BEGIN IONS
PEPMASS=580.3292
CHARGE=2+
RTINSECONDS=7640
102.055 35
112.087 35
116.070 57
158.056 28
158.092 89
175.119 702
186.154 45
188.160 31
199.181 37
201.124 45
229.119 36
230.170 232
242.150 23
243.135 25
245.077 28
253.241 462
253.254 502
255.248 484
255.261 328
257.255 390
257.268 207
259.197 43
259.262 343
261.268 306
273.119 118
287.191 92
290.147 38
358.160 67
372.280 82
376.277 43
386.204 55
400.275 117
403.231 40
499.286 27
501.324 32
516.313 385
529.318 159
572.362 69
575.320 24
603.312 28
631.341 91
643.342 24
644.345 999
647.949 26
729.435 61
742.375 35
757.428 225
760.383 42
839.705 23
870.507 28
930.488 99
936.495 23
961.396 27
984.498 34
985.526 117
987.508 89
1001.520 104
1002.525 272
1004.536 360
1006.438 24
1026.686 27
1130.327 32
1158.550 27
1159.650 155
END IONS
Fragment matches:
- 102.055: imm. E
- 112.087: imm. R-NH3
- 158.092: y1-NH3
- 175.119: y1
- 230.170: whole tag
- 259.197: a1
- 273.119: y2-NH3
- 287.191: b1
- 290.147: y2
- 358.160: internal LED
- 372.280: a2
- 386.204: y3-NH3
- 400.275: b2
- 403.231: y3
- 499.286: y4-NH3
- 501.324: a3
- 516.313: y4
- 529.318: b3
- 631.341: y5
- 644.345: b4
- 729.435: a5
- 742.375: y6-H2O
- 757.428: b5
- 760.383: y6
- 870.507: b6
- 1159.650: parent
Candidates, best first:
1) [+229.1629]-GLEDLLDR, probability 70%
2) [+229.1629]-AVEDLIDR, probability 25%
The evidence is split between these peptides.

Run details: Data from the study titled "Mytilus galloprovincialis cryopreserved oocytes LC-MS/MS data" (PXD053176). Sample origin: Mytilus galloprovincialis. Protein extraction, acetone precipitation, TCEP reduction, iodoacetamide alkylation, trypsin digestion, TMT10plex labelling, multiplexing and pre-fractionation into 8 fractions; LC-ESI-MS/MS on an LTQ Orbitrap Elite. Sample details: material: oocytes; multiplexed conditions: seawater control, DMSO 1.5 M, ethylene glycol 1.5 M, each cryoprotectant with flash freezing or monitored slow freezing; fraction: 3. The peptides come from proteins digested with trypsin. The spectra were recorded on LTQ Orbitrap Elite.